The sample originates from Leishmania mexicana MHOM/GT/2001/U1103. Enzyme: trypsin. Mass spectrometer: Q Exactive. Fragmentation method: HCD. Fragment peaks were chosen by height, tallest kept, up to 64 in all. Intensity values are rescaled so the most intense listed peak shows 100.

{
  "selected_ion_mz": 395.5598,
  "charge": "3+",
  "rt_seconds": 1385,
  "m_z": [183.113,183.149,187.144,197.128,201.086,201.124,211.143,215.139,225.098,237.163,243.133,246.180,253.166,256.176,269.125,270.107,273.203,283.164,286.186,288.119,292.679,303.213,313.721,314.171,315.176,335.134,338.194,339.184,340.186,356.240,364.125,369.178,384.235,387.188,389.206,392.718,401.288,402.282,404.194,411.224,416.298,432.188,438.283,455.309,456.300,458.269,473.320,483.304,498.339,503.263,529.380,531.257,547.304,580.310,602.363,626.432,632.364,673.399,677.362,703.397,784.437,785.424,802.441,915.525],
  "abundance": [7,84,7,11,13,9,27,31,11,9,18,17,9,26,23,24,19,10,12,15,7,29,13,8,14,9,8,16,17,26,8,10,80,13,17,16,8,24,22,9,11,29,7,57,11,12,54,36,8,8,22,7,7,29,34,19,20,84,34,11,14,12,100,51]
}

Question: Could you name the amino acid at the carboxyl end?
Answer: R, that is, arginine.

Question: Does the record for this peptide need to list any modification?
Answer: None to report.

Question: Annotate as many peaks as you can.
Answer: y2 +KR 303.213, y3 +V 402.282, y4 +A 473.320, y4^2 237.163, y5 +E 602.363, y6 +A 673.399, y7 +E 802.441, y8 +L 915.525, y8^2 458.269, y2-NH3 286.186, y4-H2O 455.309, y5-H2O^2 292.679, y7-H2O 784.437, y7-H2O^2 392.718, LEA internal 314.171, PLE internal 340.186, APLE internal 411.224

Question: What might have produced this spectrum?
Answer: TAPLEAEAVKR
Estimated confidence: confident

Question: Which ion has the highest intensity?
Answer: Identity of m/z 802.441: y7 - the last 7 residues (EAEAVKR), charge 1+.

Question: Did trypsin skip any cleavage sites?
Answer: n = 1; after K10.

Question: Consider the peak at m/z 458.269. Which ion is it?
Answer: For m/z 458.269, the assignment is y8^2: the last 8 residues (LEAEAVKR), charge 2+.

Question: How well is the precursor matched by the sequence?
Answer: Expected m/z 395.5593; deviation +1.3 ppm.